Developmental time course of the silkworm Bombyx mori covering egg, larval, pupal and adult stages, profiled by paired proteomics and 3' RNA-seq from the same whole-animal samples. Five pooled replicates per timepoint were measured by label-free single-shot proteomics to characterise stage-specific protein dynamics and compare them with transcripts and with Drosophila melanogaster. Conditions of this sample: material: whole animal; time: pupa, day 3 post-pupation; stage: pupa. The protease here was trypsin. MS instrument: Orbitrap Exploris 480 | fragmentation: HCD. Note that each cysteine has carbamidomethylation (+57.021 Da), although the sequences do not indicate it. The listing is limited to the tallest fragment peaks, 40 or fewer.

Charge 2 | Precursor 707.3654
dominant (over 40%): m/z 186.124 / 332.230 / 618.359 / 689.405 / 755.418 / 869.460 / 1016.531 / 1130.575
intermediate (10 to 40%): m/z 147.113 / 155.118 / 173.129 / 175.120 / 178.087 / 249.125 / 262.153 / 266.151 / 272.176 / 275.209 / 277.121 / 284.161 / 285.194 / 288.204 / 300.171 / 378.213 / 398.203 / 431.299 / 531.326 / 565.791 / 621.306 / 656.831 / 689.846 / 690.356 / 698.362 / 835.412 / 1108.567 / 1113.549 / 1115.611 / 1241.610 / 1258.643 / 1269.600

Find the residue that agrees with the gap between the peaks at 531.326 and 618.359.
The two peaks differ by 87.033; this matches serine (S), residue mass 87.032.

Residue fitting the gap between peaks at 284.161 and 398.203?
A residue mass of 114.043, that of asparagine (N), matches the observed gap of 114.042.

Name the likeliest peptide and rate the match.
- [+42.0106]-LQNFNHSGLVSR (85%)

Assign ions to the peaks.
| m/z | ion |
|---|---|
| 175.12 | y1 |
| 262.15 | y2 |
| 531.33 | y5 |
| 618.36 | y6 |
| 755.42 | y7 |
| 378.21 | y7^2+ |
| 869.46 | y8 |
| 1016.53 | y9 |
| 1130.58 | y10 |
| 565.79 | y10^2+ |
| 1258.64 | y11 |
| 284.16 | b2 |
| 398.20 | b3 |
| 1113.55 | y10-NH3 |
| 1241.61 | y11-NH3 |
| 621.31 | y11-NH3^2+ |
| 266.15 | b2-H2O |
| 698.36 | parent-H2O^2+ |

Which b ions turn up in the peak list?
b2 and b3.